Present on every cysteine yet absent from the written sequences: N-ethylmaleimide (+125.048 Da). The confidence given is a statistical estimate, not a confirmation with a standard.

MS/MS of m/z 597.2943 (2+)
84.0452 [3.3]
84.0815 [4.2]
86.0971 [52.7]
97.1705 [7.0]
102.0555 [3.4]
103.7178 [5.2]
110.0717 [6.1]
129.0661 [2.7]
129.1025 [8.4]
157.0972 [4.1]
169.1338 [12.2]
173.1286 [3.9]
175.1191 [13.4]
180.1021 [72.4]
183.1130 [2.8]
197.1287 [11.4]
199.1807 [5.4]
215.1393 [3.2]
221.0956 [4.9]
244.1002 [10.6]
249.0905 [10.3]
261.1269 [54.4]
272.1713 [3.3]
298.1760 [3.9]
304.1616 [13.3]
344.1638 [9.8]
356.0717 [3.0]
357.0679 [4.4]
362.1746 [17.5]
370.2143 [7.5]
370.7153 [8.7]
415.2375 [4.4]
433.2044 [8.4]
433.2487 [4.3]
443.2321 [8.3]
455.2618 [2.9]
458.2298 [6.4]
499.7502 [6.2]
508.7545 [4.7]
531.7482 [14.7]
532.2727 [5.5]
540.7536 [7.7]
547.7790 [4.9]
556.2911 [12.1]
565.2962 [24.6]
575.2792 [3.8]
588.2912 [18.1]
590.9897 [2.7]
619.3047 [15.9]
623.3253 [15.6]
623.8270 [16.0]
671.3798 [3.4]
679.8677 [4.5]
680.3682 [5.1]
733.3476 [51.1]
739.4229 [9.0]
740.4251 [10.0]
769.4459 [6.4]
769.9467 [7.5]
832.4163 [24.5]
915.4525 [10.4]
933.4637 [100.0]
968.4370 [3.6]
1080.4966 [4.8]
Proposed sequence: LM(+15.99)TVNSVEER
Confidence: secure, 99%
Other candidates: n/a
Precursor mass error: -1.5 ppm
Backbone bonds with an ion: 9 of 9
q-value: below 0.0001
Species: Drosophila melanogaster
Order not fixed by the main ion series: none
Peak assignments: {"84.0452": "E-H2O immonium", "86.0971": "L/I immonium", "102.0555": "E immonium", "175.1191": "y1", "197.1287": "b2-CH4SO", "221.0956": "internal-M(+15.99)T-CO", "249.0905": "internal-M(+15.99)T", "261.1269": "b2", "298.1760": "b3-CH4SO", "304.1616": "y2", "344.1638": "b3-H2O", "362.1746": "b3", "433.2044": "y3", "443.2321": "b4-H2O", "458.2298": "y8-H2O++", "508.7545": "y9-CH4SO++", "531.7482": "y9-H2O++", "532.2727": "y4", "540.7536": "y9++", "565.2962": "precursor-CH4SO++", "588.2912": "precursor-H2O++", "619.3047": "y5", "733.3476": "y6", "832.4163": "y7", "915.4525": "y8-H2O", "933.4637": "y8", "1080.4966": "y9"}

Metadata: The sample was obtained from Drosophila melanogaster. Sample details: strain: S2R+; material: cells; genotype: control knockdown (lacZ dsRNA). Peptides were produced with trypsin as the protease. The fragmentation method was HCD, and the measurements were made on Q Exactive Plus.